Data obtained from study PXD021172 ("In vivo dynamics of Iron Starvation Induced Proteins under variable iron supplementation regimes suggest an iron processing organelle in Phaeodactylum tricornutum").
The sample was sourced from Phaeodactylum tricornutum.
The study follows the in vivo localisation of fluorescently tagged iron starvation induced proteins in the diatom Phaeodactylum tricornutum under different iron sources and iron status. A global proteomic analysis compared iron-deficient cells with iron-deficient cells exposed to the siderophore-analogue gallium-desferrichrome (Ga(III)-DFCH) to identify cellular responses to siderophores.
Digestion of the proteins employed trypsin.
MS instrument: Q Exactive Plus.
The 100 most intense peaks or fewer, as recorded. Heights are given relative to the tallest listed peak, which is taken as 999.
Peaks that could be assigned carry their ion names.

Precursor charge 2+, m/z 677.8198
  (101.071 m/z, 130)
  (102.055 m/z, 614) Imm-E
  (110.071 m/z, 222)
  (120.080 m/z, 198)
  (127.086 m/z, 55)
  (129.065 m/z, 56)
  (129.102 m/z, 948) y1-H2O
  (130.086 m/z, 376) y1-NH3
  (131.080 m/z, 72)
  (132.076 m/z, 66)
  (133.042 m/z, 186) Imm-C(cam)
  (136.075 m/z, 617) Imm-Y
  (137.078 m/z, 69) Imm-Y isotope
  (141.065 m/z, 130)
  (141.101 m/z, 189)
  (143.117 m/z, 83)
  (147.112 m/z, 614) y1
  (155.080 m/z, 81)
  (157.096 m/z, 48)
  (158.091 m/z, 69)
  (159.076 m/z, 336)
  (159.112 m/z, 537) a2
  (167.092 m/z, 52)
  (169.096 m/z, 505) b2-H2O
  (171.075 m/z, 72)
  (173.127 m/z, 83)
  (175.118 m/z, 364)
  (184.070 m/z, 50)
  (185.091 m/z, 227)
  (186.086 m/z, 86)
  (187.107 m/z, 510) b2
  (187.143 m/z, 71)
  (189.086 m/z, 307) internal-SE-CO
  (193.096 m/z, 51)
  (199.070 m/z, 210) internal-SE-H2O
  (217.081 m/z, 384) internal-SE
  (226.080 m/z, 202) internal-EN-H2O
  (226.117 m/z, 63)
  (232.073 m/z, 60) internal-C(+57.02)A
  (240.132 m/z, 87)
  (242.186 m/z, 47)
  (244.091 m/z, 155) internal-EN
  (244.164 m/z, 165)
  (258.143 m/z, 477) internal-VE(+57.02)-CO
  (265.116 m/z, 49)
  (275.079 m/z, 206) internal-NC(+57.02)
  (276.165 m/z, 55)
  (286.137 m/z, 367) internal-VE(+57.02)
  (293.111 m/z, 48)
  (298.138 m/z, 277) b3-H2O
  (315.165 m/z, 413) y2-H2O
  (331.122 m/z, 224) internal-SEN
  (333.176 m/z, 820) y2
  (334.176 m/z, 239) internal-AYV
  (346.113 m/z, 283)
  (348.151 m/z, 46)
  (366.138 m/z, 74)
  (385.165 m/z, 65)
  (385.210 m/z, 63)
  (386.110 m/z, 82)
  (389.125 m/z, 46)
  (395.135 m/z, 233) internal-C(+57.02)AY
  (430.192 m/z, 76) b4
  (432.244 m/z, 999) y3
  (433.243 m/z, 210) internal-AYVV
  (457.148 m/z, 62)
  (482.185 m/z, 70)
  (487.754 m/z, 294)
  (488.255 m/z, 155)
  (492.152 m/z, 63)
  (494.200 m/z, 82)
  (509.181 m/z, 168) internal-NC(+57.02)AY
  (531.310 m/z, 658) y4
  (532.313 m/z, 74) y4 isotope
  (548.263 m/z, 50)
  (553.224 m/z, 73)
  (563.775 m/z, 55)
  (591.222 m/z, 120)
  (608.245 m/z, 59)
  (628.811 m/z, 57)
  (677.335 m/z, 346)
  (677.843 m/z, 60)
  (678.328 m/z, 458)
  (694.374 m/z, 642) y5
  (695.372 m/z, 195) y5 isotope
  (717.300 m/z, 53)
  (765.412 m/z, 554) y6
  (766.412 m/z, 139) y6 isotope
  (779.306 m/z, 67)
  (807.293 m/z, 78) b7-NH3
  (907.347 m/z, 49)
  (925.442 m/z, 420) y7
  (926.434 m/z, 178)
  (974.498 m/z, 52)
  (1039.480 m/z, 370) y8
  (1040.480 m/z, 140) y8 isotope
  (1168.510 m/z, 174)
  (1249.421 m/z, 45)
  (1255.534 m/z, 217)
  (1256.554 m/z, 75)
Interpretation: VSENC(+57.02)AYVVE(+57.02)K (likely)
Neutral mass: 1353.625 Da